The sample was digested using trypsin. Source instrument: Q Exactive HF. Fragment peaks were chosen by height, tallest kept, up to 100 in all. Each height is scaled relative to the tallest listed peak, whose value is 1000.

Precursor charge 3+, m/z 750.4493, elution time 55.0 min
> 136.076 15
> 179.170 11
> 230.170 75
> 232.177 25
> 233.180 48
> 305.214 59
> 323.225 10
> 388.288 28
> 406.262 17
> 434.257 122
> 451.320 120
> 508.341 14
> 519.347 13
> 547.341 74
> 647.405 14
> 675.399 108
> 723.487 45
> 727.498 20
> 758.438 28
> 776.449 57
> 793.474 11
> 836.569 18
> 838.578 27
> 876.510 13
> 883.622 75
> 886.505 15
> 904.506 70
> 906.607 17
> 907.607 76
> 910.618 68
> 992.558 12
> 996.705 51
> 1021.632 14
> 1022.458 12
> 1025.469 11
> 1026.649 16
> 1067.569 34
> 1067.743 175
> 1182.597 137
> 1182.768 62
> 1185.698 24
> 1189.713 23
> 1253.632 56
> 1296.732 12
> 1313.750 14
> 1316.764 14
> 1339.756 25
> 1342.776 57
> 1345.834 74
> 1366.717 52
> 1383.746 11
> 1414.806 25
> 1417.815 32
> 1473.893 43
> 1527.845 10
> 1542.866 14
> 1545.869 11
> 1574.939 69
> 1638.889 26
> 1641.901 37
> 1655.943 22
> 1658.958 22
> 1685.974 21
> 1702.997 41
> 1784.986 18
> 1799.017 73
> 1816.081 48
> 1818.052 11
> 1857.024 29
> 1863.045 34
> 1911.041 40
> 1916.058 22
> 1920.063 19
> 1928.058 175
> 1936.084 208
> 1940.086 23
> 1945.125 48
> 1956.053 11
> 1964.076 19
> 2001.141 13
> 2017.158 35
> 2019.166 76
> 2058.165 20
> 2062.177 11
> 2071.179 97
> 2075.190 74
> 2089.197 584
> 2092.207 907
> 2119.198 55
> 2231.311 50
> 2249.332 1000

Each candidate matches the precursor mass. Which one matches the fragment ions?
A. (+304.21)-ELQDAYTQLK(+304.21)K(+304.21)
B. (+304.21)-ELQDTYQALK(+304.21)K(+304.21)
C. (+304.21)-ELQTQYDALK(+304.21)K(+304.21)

Choose C, (+304.21)-ELQTQYDALK(+304.21)K(+304.21).

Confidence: 99%
Annotated peaks: immonium Y (136.08); whole tag (305.21); a1 (406.26); b1 (434.26); y1 (451.32); a2 (519.35); b2 (547.34); a3 (647.41); b3 (675.40); b4-H2O (758.44); b4 (776.45); a5 (876.51); y2 (883.62); b5 (904.51); y3 (996.71); b6 (1067.57); y4 (1067.74); b7 (1182.60); y5 (1182.77); b8 (1253.63); y6 (1345.83); b9 (1366.72); y7 (1473.89); y8 (1574.94); y9-NH3 (1685.97); y9 (1703.00); b10 (1799.02); y10 (1816.08); p (2249.33)